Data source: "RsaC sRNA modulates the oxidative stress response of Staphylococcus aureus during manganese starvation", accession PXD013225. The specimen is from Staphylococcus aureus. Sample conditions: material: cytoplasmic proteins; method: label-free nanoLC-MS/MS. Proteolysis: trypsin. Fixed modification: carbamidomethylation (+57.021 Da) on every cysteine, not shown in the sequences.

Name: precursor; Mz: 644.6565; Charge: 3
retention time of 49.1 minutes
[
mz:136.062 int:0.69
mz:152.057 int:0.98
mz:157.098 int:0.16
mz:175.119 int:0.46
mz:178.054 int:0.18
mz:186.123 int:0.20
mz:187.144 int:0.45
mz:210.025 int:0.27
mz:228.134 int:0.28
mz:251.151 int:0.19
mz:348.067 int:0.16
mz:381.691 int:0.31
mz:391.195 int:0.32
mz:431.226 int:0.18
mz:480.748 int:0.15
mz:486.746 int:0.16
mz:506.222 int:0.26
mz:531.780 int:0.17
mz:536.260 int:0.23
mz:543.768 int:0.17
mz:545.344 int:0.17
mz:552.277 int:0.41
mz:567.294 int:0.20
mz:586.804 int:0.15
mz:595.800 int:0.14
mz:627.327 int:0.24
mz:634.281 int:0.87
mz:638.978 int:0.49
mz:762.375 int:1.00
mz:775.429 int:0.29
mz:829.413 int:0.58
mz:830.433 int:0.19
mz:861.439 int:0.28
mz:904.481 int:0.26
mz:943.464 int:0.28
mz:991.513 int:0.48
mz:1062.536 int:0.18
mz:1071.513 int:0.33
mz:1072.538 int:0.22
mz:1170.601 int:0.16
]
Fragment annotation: 175.119 y1 +R, 391.195 y3 +SE, 506.222 y4 +D, 634.281 y5 +Q, 762.375 y6 +K, 381.691 y6++, 861.439 y7 +V, 431.226 y7++, 552.277 y9++ +NQ, 186.123 b3++ +TIR, 829.413 b7, 943.464 b8 +N, 1071.513 b9 +Q, 536.260 b9++, 1170.601 b10 +V, 486.746 y8-NH3++, 543.768 y9-NH3++, 228.134 b4-NH3++, 187.144 a2, 638.978 p-NH3+++
Possible identities:
1. TIRTQNDNQVKQDSER (99%)
Calculated mass: 1930.9457 Da | Mass error: +1.0 ppm | Matched intensity: 58% | Bond coverage: 9 of 15 | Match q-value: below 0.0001